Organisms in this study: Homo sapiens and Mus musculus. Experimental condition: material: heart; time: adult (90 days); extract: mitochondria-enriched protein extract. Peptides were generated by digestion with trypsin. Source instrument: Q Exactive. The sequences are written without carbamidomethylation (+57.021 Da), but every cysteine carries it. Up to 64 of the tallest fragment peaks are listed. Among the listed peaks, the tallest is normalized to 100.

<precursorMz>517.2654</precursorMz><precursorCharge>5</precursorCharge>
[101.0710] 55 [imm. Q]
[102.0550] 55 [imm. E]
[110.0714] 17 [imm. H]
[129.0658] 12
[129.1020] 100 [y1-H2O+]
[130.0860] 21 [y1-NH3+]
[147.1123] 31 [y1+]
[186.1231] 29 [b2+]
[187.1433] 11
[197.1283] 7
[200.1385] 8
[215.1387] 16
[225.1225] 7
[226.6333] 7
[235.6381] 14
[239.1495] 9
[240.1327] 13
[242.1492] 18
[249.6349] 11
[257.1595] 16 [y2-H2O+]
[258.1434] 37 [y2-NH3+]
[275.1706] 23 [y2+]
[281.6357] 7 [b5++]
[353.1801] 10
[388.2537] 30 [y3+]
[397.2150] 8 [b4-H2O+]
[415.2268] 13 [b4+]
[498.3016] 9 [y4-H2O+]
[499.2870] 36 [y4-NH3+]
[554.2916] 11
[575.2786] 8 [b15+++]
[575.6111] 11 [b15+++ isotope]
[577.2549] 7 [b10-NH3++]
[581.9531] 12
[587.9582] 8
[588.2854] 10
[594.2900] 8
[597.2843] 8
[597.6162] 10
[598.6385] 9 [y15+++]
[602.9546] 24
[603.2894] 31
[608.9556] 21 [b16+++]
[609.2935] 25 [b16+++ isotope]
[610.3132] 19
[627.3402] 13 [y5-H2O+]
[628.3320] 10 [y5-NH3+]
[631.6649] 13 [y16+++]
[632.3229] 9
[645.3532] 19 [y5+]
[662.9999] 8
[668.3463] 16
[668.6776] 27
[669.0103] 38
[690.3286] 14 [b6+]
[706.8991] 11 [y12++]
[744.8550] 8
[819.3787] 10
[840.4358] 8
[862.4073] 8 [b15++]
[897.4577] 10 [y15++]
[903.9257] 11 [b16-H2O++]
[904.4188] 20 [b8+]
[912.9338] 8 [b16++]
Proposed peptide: GKQTM[Oxidation]QVDEHARPQTTLEQLQK [confident, 99%]
Mods: oxidation on M5; Mass error: -0.5 ppm; Residues the ladder does not order: G1-K2, Q3-T4, E9-H10, A11-T15, E18-Q19